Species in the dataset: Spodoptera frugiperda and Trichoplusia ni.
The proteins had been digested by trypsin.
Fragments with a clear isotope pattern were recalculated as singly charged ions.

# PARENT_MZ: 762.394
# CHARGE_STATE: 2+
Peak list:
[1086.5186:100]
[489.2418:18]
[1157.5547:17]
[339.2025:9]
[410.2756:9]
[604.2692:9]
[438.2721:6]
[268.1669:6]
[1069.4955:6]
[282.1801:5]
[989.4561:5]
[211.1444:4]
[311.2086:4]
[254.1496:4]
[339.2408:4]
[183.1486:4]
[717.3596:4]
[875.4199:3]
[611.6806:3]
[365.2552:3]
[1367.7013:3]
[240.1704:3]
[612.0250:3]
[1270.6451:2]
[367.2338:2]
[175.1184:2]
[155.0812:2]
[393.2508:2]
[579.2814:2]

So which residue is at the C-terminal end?
Arginine [R].

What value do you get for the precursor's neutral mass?
1522.773 Da, found by subtracting 1.00728 from the m/z and multiplying the difference by 2.

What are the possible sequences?
VGPLAPNSALN[+0.9840]NAER
Conf.: confident
Alternative assignments: none close

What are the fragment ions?
y1	175.1184
y4	489.2418
y5	604.2692
y6	717.3596
y8	875.4199
y9	989.4561
y10	1086.5186
y11	1157.5547
y11^2+	579.2814
y12	1270.6451
y13	1367.7013
b3	254.1496
b4	367.2338
b5	438.2721
y10-NH3	1069.4955
a4	339.2408
a5	410.2756
GP internal	155.0812
PL-CO internal	183.1486
PL internal	211.1444
GPL internal	268.1669
PLA internal	282.1801
GPLA internal	339.2025

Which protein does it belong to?
Adipocyte plasma membrane-associated protein-like (LOC113504763, A0A7E5WQS1, Trichoplusia ni), residues 53 to 67 (not unique: other genes encoding it, 2).

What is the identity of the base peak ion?
Identity of m/z 1086.5186: y10 - the last 10 residues (PNSALNNAER), charge 1+.

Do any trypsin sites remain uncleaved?
None.